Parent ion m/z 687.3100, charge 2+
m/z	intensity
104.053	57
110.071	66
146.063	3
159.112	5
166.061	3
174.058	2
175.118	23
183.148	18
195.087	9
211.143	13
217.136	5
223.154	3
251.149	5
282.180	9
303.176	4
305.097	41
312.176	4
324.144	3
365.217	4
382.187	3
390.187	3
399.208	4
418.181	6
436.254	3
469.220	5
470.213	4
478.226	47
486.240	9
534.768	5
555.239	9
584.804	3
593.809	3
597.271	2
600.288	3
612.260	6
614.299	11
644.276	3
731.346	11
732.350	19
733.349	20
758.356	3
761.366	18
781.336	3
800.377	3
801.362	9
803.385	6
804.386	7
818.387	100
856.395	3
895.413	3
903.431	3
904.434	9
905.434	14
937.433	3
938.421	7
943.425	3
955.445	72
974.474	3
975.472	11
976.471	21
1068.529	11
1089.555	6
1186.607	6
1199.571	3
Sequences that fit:
  (+43.01)-MMIHGFQSSHR | 0.99
Chemical formula: C57H88N20O16S2 | Precursor error: -5.4 ppm | Share of listed intensity explained: 61% | Bonds covered: 10 of 10 | From protein: TIP41-like protein (TIPRL, O75663) | Position in protein: 1-11 | Residues the ladder does not order: none
Identified fragments: [(818.387, "y7"), (955.445, "y8"), (110.071, "imm(H)"), (104.053, "imm(M)"), (478.226, "y8 2+"), (175.118, "y1"), (761.366, "y6"), (614.299, "y5"), (1068.529, "y9"), (801.362, "y7-NH3"), (486.240, "y4"), (195.087, "internal-HG"), (938.421, "y8-NH3"), (534.768, "y9 2+"), (251.149, "internal-IH"), (470.213, "internal-HGFQ"), (312.176, "y2"), (399.208, "y3"), (800.377, "y7-H2O"), (600.288, "y10 2+"), (382.187, "internal-MIH"), (937.433, "y8-H2O"), (223.154, "internal-IH-CO"), (1199.571, "y10"), (597.271, "y5-NH3")]

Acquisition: This one is from Homo sapiens. Recorded for this sample: strain: HEK293; material: cells; extract: total proteome; method: SILAC labelling; fraction: 13. The digest was prepared with trypsin. Acquired with HCD fragmentation.